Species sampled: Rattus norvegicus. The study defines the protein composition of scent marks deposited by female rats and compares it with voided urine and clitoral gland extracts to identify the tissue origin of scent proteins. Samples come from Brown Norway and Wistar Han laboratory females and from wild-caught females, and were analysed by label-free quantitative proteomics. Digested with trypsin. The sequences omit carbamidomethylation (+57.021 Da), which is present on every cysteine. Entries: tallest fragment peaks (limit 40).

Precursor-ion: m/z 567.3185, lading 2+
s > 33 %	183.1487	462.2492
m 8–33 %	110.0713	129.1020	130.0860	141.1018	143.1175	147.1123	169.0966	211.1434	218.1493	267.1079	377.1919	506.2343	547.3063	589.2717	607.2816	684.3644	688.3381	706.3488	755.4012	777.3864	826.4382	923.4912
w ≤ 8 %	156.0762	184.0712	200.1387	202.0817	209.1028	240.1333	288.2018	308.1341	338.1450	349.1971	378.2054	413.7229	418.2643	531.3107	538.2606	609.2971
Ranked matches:
  PLPAAHETVAK, 99%
Modified residues: none
Error: -1.4 ppm
Backbone bonds with an ion: 8 of 10
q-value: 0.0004
Measured neutral mass: 1132.622 Da
Peptide ends: one end was not made by the enzyme
Residues whose order the peaks leave open: P1-L2, T8-V9
Fragment matches:
imm. H 110.0713
y1-H2O 129.1020
y1-NH3 130.0860
int(PA-CO) 141.1018
y1 147.1123
int(PA) 169.0966
a2 183.1487
y2-H2O 200.1387
int(AH) 209.1028
b2 211.1434
y2 218.1493
int(PAA) 240.1333
int(HE) 267.1079
int(AHE) 338.1450
int(PAAH) 377.1919
y7 2+ 378.2054
y8 2+ 413.7229
y4 418.2643
y9 2+ 462.2492
int(PAAHE) 506.2343
y5 547.3063
int(PAAHET) 607.2816
y6 684.3644
y7 755.4012
y8 826.4382
y9 923.4912